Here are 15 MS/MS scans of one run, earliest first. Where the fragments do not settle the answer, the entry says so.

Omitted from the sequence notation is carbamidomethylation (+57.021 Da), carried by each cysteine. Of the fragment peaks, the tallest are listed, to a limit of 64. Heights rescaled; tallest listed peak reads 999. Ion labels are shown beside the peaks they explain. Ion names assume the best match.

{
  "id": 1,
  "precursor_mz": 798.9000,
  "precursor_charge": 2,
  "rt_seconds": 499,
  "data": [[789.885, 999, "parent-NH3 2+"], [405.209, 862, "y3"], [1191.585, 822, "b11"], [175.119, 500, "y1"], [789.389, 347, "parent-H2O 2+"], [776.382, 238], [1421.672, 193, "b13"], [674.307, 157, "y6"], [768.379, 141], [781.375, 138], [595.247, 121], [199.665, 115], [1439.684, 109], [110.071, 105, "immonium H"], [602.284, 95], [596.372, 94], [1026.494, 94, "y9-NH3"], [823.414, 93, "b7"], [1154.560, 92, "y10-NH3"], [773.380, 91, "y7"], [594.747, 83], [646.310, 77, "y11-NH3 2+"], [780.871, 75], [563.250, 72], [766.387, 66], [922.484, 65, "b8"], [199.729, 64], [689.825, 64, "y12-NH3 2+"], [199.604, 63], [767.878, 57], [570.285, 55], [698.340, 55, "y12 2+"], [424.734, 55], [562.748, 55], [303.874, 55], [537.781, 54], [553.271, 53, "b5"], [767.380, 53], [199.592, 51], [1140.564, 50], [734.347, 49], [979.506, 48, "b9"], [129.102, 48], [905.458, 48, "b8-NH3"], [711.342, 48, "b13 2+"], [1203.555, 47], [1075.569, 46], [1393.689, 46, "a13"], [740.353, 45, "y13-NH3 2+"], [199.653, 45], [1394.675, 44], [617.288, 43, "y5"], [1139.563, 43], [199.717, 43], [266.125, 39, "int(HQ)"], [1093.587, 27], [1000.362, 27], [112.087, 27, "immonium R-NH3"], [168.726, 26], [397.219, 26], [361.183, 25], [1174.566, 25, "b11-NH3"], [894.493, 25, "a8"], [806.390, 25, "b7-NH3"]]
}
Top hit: VTSHQNRVGPDTER with an M+1 precursor (99%)
Share of listed intensity explained: 67% | Bonds covered: 7 of 13 | Organism: Homo sapiens | Measured neutral mass: 1595.785 Da (M+1 peak)

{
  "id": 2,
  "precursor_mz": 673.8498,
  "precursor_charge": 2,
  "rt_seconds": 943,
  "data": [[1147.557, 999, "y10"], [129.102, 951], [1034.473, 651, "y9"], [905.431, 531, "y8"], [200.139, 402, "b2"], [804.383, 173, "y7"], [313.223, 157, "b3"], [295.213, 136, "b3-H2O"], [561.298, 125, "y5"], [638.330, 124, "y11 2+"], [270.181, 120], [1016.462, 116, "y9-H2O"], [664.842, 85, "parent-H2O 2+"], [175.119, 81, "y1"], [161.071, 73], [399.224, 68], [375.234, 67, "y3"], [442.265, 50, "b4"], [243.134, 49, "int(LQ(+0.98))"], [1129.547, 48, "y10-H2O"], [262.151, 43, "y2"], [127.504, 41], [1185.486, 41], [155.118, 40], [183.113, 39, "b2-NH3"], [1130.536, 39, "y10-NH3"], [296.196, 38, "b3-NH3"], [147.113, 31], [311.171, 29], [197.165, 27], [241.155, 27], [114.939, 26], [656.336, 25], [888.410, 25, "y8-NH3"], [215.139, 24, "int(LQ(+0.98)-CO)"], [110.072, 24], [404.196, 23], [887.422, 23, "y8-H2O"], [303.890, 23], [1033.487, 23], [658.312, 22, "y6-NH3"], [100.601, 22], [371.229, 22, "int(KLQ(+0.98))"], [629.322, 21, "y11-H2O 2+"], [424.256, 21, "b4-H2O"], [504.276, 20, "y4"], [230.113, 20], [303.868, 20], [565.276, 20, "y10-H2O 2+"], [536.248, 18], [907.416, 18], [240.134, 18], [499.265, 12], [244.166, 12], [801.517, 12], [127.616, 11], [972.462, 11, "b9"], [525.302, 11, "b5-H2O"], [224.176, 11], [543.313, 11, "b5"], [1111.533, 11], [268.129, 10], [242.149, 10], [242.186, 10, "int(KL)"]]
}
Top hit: AKLQ(+0.98)TENGELSR (99%)
Share of listed intensity explained: 70% | Bonds covered: 10 of 11 | Organism: Homo sapiens | Measured neutral mass: 1345.685 Da

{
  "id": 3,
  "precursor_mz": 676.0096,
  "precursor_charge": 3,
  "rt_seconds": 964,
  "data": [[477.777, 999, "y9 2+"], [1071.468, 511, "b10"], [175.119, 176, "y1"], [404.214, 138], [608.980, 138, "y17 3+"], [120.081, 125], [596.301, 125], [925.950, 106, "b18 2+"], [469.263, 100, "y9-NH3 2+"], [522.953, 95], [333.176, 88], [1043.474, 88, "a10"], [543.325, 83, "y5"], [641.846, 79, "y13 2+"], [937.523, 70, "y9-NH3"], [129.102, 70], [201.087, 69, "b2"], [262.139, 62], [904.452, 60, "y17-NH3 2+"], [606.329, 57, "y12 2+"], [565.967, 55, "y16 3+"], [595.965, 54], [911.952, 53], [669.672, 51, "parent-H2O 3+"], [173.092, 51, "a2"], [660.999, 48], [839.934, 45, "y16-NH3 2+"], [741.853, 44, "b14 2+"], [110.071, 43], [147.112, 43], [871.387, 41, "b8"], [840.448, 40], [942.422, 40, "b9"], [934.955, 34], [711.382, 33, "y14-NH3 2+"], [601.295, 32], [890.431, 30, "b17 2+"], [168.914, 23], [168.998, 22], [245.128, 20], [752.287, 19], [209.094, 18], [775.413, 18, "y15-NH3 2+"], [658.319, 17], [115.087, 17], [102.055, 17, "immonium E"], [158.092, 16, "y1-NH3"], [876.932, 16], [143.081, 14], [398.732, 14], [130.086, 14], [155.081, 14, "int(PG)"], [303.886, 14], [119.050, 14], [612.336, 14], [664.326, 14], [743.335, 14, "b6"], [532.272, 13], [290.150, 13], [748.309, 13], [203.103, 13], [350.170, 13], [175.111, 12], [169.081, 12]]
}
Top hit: AEEEQRAGAEPGTRPSLAR with an M+1 precursor (99%)
Share of listed intensity explained: 68% | Bonds covered: 10 of 18 | Organism: Homo sapiens | Measured neutral mass: 2025.007 Da (M+1 peak)

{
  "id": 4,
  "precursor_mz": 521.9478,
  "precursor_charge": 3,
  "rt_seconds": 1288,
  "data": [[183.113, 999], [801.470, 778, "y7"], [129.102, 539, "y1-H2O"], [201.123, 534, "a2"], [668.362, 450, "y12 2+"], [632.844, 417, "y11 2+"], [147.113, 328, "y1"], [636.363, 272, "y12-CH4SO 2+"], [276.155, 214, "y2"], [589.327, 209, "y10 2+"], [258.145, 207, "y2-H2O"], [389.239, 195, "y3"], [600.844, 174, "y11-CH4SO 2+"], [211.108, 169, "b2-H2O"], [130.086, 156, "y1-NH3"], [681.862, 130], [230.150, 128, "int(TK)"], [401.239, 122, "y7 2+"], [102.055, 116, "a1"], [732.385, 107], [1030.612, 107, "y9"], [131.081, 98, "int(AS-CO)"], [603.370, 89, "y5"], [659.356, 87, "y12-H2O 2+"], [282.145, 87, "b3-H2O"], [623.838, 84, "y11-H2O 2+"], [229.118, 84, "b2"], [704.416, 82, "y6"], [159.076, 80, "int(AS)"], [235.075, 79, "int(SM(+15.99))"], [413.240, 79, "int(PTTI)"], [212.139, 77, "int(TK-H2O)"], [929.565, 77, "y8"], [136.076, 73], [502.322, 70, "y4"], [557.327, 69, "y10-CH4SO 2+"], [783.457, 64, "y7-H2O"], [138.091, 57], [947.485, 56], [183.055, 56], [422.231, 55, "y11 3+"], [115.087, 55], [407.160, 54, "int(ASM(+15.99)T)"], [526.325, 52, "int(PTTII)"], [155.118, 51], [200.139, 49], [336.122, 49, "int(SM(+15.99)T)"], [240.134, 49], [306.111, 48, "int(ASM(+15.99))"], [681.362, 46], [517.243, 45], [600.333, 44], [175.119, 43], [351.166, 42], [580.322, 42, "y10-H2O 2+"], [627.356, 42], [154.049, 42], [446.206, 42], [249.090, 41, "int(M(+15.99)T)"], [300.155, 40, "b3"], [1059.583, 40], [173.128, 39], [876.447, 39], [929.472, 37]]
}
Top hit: Q(+0.98)VASM(+15.99)TKPTTIIEK (99%)
Share of listed intensity explained: 75% | Bonds covered: 12 of 13 | Organism: Homo sapiens | Measured neutral mass: 1562.822 Da

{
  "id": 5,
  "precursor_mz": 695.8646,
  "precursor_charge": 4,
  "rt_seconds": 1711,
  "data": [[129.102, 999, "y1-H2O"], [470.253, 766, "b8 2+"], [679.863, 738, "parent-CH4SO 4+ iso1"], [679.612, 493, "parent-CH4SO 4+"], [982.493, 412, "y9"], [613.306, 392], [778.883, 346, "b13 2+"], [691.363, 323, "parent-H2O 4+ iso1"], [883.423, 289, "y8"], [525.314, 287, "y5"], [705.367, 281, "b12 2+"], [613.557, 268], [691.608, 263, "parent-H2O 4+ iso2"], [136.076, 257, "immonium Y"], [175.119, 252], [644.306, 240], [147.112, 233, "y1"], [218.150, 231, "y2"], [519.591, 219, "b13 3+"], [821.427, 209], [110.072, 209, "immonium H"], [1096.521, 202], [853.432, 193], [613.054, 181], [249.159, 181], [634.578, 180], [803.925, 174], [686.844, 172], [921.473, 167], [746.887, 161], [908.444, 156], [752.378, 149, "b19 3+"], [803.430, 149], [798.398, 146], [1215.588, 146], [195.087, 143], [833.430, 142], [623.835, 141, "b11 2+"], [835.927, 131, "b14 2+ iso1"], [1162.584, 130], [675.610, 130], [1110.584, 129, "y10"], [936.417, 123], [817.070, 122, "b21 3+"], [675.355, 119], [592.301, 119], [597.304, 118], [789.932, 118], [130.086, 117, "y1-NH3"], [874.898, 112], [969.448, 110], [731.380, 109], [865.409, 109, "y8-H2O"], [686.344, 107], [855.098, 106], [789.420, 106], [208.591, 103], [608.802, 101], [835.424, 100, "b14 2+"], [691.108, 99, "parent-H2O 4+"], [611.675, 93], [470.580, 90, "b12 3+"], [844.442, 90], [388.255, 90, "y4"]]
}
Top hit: VRDSLRPDHGLYM(+15.99)IKVENDHGIAK with an M+1 precursor (99%)
Share of listed intensity explained: 57% | Bonds covered: 12 of 23 | Organism: Homo sapiens | Measured neutral mass: 2779.429 Da (M+1 peak)

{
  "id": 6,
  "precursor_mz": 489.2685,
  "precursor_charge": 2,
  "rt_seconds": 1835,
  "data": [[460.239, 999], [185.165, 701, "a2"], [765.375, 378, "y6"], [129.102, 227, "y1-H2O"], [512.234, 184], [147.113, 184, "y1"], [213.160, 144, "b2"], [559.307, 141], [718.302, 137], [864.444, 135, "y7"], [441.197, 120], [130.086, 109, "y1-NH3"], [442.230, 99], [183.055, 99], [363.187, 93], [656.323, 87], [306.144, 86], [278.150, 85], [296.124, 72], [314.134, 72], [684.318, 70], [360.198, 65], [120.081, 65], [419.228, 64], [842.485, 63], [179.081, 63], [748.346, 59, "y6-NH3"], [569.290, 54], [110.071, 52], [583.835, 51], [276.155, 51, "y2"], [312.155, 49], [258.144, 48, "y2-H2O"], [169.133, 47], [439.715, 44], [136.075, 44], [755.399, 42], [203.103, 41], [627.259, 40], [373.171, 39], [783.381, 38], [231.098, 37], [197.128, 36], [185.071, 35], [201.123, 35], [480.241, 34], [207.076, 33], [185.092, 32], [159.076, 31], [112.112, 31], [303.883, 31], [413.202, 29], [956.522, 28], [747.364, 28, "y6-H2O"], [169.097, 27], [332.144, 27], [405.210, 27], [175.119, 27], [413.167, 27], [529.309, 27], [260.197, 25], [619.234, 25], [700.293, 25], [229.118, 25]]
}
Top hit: IVSALW(+31.99)EK (85%) / none of these (15%)
Share of listed intensity explained: 35% | Bonds covered: 4 of 7 | Organism: Homo sapiens | Measured neutral mass: 976.522 Da

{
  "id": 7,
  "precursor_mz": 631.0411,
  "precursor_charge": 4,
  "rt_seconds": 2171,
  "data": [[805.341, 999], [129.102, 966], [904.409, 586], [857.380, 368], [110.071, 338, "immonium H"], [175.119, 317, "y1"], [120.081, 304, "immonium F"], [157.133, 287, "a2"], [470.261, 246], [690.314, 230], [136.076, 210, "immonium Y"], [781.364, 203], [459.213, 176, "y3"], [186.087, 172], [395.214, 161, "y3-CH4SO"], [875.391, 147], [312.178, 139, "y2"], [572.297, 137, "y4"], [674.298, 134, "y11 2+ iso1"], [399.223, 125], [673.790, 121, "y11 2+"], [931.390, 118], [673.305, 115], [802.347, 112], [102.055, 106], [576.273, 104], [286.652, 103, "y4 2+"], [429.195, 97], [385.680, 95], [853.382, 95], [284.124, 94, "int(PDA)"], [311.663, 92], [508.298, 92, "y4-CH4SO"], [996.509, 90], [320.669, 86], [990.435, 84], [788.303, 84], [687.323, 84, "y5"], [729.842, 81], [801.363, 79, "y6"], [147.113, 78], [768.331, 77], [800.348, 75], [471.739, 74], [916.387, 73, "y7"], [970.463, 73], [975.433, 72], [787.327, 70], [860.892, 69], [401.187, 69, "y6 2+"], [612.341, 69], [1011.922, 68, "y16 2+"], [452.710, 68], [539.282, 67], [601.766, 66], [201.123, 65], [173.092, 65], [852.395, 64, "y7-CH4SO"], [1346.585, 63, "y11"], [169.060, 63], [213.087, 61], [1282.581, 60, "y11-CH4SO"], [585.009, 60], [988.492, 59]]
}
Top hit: ALKGQYNFDHPDAFDNDLM(+15.99)HR with an M+1 precursor (90%)
Share of listed intensity explained: 32% | Bonds covered: 9 of 20 | Organism: Homo sapiens | Measured neutral mass: 2520.135 Da (M+1 peak)

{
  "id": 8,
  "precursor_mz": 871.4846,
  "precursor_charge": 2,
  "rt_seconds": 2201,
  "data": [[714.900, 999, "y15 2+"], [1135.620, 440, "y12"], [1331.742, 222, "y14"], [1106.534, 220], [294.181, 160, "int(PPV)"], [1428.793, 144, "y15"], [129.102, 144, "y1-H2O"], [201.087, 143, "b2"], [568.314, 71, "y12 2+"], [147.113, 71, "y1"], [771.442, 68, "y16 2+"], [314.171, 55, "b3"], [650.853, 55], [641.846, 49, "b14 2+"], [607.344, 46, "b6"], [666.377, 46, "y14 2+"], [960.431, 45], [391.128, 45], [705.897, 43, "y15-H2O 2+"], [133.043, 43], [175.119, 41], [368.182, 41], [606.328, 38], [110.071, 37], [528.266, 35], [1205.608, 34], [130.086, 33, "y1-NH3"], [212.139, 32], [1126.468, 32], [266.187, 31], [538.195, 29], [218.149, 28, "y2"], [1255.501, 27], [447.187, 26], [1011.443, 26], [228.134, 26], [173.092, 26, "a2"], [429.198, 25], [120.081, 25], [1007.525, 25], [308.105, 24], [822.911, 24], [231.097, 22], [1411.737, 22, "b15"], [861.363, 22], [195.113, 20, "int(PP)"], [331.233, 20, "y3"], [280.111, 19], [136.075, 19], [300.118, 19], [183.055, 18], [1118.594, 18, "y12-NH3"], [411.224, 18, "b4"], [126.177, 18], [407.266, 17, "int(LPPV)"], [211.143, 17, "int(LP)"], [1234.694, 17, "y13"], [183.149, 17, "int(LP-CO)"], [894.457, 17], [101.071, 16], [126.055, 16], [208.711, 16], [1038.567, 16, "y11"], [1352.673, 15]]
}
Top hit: AELPPVPGGPRGPGELAK (99%)
Share of listed intensity explained: 71% | Bonds covered: 10 of 17 | Organism: Homo sapiens | Measured neutral mass: 1740.955 Da | Peptide ends: one end was not made by the enzyme

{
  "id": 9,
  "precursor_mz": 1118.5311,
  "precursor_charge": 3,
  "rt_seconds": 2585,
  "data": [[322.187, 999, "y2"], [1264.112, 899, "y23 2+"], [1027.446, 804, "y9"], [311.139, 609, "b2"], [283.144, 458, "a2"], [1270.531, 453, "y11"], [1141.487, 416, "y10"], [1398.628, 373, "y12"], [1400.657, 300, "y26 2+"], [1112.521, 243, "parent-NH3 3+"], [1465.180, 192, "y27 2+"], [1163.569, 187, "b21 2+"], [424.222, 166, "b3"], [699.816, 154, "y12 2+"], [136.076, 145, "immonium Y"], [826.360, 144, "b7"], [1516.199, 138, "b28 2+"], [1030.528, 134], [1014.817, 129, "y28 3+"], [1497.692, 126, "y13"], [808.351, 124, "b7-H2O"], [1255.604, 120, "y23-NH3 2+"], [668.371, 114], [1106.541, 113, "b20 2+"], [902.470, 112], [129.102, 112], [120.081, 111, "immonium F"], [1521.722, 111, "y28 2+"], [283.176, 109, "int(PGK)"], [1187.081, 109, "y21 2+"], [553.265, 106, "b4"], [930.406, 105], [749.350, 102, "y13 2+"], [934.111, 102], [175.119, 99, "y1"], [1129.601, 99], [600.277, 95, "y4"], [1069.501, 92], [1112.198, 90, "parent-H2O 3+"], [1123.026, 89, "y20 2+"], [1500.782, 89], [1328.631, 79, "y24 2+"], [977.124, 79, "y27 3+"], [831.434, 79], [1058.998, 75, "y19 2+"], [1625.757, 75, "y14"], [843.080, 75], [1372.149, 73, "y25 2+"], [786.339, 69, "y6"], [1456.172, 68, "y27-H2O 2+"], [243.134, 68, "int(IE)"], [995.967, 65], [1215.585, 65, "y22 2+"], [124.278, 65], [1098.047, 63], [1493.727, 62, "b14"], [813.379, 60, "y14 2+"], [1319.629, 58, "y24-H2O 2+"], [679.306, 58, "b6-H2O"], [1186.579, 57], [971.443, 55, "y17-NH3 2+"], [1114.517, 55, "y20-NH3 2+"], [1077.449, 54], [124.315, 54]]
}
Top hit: FYIEGSEPGKQGTVYAQVKENPGSGEYDFR with an M+1 precursor (99%)
Share of listed intensity explained: 86% | Bonds covered: 21 of 29 | Organism: Homo sapiens | Measured neutral mass: 3352.571 Da (M+1 peak)

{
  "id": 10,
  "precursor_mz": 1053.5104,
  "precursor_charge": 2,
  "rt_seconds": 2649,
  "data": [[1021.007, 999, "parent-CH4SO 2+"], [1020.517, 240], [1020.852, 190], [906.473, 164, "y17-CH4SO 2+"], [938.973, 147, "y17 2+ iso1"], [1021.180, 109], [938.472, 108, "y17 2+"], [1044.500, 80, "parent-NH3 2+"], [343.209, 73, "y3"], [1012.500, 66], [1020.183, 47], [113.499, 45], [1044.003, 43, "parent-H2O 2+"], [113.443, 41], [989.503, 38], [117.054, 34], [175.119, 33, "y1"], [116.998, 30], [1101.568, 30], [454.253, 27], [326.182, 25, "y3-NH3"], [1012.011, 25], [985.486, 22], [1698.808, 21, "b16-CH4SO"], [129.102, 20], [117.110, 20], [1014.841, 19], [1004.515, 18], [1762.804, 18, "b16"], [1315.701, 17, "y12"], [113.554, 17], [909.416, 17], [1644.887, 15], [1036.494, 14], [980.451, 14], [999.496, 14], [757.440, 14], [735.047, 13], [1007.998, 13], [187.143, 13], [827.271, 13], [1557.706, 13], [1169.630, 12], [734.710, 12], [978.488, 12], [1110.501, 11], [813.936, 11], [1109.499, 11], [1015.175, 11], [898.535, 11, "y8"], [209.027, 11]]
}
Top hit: NDAGM(+15.99)RECSAVLTVLEPAR with an M+1 precursor (85%) / none of these (15%)
Share of listed intensity explained: 58% | Bonds covered: 5 of 18 | Organism: Homo sapiens | Measured neutral mass: 2105.006 Da (M+1 peak)

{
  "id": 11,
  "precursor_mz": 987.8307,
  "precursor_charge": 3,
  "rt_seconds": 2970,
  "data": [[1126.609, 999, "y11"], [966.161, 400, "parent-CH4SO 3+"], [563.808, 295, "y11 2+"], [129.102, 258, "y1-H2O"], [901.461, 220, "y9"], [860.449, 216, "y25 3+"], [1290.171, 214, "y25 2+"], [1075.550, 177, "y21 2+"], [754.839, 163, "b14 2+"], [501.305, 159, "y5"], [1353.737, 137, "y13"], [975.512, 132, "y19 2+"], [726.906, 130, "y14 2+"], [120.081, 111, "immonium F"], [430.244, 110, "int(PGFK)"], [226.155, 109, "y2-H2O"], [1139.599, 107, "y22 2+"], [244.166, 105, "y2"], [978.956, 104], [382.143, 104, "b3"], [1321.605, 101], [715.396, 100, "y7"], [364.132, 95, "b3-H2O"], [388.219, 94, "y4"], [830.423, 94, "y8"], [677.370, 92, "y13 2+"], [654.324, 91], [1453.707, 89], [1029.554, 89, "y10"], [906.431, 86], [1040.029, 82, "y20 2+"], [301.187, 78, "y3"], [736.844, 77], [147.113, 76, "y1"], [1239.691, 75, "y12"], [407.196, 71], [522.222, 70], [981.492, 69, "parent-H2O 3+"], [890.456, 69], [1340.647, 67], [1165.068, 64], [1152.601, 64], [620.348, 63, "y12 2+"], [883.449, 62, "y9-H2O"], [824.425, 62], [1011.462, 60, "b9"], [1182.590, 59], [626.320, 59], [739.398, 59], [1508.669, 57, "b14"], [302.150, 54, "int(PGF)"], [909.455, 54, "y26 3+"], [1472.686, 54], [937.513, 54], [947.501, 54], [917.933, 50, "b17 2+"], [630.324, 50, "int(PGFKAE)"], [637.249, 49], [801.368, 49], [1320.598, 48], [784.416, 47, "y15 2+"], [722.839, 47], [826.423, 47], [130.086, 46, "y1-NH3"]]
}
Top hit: FSM(+15.99)PGFKAEGPEVDVNLPKADVDISGPK with an M+1 precursor (99%)
Share of listed intensity explained: 78% | Bonds covered: 20 of 27 | Organism: Homo sapiens | Measured neutral mass: 2960.470 Da (M+1 peak)

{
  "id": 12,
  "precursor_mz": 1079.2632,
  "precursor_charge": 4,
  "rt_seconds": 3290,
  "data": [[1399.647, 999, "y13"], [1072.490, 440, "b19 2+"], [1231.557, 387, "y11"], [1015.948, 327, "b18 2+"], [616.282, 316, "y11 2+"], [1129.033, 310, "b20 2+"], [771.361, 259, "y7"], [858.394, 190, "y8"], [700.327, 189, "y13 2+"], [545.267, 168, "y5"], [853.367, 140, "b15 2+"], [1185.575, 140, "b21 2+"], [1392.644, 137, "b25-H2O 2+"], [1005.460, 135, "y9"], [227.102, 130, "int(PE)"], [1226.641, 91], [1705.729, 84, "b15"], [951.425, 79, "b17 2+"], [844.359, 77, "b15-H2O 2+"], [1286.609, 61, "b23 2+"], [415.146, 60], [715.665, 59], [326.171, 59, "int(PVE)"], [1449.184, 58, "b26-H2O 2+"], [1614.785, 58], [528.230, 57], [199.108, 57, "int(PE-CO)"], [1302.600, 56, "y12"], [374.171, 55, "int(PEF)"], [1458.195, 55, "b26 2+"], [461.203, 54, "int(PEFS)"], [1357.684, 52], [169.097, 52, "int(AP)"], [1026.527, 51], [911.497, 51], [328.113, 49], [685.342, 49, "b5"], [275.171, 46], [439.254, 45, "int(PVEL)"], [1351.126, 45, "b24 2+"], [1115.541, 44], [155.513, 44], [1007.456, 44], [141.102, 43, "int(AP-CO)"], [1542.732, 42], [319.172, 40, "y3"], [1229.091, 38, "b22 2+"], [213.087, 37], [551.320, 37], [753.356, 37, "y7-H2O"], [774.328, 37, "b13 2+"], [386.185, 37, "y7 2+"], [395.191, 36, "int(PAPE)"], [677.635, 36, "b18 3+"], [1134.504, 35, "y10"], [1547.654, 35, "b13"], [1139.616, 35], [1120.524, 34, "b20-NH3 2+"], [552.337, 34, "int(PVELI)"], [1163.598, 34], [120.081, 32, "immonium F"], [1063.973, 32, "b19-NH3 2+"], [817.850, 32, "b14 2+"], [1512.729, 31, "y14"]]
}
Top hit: YRLHDNQNGW(+3.99)SGDSAPVELILSDETLPAPEFSPEPESGR (80%) / none of these (20%)
Measured neutral mass: 4313.024 Da

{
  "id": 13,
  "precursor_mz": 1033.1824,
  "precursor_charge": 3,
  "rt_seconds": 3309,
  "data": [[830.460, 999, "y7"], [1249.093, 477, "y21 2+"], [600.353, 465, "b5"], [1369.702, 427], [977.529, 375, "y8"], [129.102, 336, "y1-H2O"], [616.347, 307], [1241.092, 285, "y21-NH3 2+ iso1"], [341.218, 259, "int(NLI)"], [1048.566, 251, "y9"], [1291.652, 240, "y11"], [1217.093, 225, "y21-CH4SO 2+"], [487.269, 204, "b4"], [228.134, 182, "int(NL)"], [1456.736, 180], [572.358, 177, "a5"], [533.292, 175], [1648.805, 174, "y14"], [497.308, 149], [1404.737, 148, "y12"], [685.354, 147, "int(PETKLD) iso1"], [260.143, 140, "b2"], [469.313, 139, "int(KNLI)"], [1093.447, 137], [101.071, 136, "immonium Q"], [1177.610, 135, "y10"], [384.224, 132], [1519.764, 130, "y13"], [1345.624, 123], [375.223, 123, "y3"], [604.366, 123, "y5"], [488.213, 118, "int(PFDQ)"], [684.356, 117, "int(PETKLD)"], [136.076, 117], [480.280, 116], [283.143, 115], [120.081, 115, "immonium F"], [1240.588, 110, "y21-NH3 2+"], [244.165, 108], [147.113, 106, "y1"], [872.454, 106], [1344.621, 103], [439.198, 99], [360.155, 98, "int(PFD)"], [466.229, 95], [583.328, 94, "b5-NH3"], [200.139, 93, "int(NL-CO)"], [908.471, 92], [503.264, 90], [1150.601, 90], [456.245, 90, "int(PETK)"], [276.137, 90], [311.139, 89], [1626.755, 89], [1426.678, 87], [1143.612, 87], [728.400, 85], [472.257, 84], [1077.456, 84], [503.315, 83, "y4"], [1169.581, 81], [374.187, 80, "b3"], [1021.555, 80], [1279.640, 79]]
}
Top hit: MKNLIPFDQM(+15.99)TIEDLNEAFPETKLDK with an M+1 precursor (95%)
Share of listed intensity explained: 65% | Bonds covered: 16 of 25 | Organism: Homo sapiens | Measured neutral mass: 3096.525 Da (M+1 peak)

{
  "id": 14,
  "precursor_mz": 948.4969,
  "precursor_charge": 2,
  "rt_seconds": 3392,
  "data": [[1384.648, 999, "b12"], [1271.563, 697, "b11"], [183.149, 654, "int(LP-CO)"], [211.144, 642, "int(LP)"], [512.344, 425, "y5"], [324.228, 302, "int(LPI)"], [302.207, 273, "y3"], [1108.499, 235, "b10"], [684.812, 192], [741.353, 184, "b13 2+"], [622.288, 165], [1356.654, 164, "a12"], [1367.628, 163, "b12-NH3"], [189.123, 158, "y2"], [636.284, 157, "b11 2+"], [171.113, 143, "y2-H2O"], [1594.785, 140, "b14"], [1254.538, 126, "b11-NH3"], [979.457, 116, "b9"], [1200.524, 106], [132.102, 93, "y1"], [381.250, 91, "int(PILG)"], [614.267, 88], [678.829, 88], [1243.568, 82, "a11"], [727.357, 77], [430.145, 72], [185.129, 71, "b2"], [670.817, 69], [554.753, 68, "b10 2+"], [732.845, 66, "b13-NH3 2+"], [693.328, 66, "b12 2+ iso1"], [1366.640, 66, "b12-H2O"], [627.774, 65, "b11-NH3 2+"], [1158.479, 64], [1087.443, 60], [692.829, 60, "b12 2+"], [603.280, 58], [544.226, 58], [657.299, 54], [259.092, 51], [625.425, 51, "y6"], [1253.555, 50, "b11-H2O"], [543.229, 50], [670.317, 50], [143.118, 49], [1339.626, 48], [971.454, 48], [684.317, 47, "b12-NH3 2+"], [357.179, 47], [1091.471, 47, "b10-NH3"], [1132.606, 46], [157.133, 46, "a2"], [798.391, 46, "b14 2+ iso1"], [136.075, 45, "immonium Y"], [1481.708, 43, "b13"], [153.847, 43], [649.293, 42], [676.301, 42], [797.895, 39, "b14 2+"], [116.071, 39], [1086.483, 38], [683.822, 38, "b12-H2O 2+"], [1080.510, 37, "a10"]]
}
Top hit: IANDNSLNHEYLPILGL (98%)
Share of listed intensity explained: 80% | Bonds covered: 9 of 16 | Organism: Homo sapiens | Measured neutral mass: 1894.979 Da | Peptide ends: one end was not made by the enzyme

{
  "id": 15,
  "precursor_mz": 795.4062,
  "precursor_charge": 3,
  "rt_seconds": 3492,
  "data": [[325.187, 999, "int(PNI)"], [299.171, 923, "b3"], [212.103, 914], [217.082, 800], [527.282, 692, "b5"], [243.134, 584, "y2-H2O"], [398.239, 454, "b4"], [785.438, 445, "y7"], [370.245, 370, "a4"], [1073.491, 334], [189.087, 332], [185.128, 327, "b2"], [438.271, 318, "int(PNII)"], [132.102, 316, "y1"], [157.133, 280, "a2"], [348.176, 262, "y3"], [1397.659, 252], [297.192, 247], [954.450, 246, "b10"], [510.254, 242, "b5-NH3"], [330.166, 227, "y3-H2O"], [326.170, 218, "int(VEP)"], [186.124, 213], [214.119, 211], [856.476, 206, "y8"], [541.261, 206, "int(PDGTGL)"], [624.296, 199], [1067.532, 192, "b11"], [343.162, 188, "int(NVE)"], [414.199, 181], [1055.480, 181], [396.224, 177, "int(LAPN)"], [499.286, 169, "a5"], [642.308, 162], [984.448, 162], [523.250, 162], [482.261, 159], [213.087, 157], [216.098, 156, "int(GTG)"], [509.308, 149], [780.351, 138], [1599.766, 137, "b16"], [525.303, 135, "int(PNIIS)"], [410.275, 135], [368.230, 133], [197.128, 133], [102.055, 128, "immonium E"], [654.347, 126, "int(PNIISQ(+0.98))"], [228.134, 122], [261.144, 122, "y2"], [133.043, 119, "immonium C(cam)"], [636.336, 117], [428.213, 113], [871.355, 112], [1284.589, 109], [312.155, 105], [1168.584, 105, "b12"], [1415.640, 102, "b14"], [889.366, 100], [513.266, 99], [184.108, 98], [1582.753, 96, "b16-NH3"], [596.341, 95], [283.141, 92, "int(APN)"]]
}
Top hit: ALNVEPDGTGLTCSLAPNIISQ(+0.98)L (98%)
Share of listed intensity explained: 59% | Bonds covered: 13 of 22 | Organism: Homo sapiens | Measured neutral mass: 2383.197 Da

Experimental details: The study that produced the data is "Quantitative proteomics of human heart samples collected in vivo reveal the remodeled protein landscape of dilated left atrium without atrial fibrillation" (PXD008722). organism=Homo sapiens. The digest was prepared with trypsin. The measurements used Q Exactive as the mass spectrometer and HCD for fragmentation.